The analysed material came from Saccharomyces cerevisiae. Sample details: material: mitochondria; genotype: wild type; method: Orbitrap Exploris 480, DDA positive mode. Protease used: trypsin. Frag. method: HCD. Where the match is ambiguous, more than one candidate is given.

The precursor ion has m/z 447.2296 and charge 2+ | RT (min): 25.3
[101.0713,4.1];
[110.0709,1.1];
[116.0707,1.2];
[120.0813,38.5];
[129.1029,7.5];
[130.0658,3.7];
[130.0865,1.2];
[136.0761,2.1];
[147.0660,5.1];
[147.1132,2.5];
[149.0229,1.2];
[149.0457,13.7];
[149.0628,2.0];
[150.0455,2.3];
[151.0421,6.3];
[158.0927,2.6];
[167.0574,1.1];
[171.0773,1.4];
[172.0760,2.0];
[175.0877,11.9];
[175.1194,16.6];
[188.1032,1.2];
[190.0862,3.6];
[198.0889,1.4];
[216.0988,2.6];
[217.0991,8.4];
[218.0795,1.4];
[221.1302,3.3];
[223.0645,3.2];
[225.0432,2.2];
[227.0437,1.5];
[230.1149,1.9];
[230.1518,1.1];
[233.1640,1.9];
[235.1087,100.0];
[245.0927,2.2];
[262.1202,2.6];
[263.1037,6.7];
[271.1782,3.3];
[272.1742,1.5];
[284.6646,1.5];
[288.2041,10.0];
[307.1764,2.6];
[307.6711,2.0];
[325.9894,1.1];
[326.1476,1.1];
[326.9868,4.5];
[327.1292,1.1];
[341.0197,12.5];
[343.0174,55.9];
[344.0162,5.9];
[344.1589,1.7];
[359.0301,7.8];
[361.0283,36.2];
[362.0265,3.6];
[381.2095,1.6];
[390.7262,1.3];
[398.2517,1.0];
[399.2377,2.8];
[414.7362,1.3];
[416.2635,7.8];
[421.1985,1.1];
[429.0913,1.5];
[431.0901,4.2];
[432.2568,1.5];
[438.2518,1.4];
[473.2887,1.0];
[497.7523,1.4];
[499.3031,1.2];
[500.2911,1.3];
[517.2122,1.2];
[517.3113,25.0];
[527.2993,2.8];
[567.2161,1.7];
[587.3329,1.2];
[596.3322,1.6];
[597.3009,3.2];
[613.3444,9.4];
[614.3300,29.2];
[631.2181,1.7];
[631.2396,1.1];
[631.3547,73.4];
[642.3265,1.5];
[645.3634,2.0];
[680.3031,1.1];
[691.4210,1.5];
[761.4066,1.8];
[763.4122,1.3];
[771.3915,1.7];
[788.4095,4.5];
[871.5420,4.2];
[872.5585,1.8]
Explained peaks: 175.12 -> y1 | 288.20 -> y2 | 416.26 -> y3 | 517.31 -> y4 | 631.35 -> y5 | 263.10 -> b2 | 158.09 -> y1-NH3 | 271.18 -> y2-NH3 | 398.25 -> y3-H2O | 399.24 -> y3-NH3 | 499.30 -> y4-H2O | 613.34 -> y5-H2O | 614.33 -> y5-NH3 | 307.18 -> y5-H2O++ | 307.67 -> y5-NH3++ | 245.09 -> b2-H2O | 235.11 -> a2 | 188.10 -> internal-NT-CO | 198.09 -> internal-NT-H2O | 216.10 -> internal-NT | 230.11 -> internal-TQ | 262.12 -> internal-FN | 326.15 -> internal-NTQ-H2O | 344.16 -> internal-NTQ | 101.07 -> imm(Q) | 120.08 -> imm(F)
Best match: DFNTQLR, secure
Modified residues: none | Intensity explained: 56% | Bonds covered: 5 of 6 | Residues whose order the peaks leave open: D1-F2